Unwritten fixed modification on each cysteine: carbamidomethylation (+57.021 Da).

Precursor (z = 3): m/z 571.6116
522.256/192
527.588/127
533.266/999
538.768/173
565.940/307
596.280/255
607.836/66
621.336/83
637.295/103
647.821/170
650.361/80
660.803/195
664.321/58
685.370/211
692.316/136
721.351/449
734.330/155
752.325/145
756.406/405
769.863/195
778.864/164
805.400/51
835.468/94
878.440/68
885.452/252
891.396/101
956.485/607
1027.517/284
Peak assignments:
637.295  y5
752.325  y6 +D
647.821  y10++
721.351  y11++ +F
533.266  y12+++ +R
692.316  b5
805.400  b6 +L
538.768  b8++ +RD
596.280  b9++ +D
660.803  b10++ +E
734.330  b11++ +F
769.863  b12++ +A
891.396  y7-NH3
664.321  a5
565.940  parent-NH3+++
Top hit: DRFSWLRDDEFAR [0.99]
Precursor error: +3.7 ppm | Matched intensity: 57% | Bonds covered: 11 of 12 | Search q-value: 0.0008 | Order not fixed by the main ion series: S4-W5

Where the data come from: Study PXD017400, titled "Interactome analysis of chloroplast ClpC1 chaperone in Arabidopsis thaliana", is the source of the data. Taxon: Arabidopsis thaliana. The sample: material: rosette leaf, StrepTactin affinity eluate. Cleaved with trypsin. Tandem mass spectra were obtained on Q Exactive.